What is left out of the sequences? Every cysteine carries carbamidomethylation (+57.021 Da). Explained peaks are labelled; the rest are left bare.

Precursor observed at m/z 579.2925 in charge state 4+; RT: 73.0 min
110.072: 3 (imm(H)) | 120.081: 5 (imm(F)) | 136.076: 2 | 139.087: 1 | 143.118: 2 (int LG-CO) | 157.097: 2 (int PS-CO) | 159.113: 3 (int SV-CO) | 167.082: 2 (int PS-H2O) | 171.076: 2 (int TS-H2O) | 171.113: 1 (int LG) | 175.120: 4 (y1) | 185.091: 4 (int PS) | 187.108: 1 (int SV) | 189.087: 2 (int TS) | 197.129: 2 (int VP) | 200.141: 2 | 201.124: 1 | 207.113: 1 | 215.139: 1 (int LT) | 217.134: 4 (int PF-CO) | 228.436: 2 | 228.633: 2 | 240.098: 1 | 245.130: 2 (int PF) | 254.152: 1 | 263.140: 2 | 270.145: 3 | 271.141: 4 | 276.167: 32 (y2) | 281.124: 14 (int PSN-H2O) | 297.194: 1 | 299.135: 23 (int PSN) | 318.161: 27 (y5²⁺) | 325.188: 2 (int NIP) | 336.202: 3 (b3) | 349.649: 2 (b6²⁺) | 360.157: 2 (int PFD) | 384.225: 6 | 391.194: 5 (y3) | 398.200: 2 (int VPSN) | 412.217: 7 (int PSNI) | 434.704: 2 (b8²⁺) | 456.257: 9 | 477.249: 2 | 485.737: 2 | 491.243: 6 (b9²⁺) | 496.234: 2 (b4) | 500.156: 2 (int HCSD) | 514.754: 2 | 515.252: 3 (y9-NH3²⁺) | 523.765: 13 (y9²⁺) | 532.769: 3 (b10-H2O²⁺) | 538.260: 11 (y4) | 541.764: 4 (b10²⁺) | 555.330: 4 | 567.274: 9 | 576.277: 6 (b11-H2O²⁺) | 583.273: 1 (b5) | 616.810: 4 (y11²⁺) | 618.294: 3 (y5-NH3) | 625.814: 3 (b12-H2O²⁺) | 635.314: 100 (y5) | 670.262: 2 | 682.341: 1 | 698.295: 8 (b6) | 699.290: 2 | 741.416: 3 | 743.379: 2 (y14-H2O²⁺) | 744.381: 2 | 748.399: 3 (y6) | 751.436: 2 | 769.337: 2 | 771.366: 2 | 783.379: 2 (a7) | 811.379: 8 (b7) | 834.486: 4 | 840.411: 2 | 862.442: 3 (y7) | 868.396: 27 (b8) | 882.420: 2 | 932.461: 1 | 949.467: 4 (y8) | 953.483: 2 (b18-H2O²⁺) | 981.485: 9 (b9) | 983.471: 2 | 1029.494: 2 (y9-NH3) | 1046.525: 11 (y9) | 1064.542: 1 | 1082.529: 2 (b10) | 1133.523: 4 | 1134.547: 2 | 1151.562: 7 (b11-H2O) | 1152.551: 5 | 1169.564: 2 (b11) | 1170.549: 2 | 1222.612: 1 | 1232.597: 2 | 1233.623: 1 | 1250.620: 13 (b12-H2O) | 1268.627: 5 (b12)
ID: VVHCSDLGLTSVPSNIPFDTR
How sure: very strong
Calculated mass: 2313.1423 Da | Share of listed intensity explained: 81% | Bonds covered: 18 of 20 | Taxon: Rattus norvegicus | Measured neutral mass: 2313.141 Da | Stretches of unproven order: V1-H3

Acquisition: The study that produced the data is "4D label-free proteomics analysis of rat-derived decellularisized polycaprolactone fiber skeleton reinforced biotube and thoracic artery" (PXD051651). This one is from Rattus norvegicus. Sample details: material: decellularized polycaprolactone fiber reinforced biotube. Digestion was done with trypsin. Instrument = Orbitrap Fusion; fragmentation = HCD.